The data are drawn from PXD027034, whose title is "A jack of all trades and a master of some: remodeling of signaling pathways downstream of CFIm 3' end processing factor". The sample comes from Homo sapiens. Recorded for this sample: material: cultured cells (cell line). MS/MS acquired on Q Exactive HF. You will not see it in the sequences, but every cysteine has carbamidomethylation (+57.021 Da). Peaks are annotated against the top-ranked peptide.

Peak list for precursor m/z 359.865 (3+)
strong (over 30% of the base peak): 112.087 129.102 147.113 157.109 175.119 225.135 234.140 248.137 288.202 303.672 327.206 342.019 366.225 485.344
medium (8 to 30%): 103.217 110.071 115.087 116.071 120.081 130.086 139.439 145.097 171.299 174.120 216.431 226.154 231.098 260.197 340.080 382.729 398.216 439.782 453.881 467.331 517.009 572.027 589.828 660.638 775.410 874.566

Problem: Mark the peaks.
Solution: 175.119 is y1 +R; 288.202 is y2 +L; 157.109 is b2 2+ +RR; 234.140 is b4 2+ +GP; 225.135 is b4-H2O 2+; 303.672 is b5-NH3 2+; 327.206 is parent-H3PO4 3+; 112.087 is imm R-NH3

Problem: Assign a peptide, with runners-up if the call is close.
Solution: {"RRGPRS[Phospho]LR": "99%"}

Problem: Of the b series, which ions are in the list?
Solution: b2 and b4.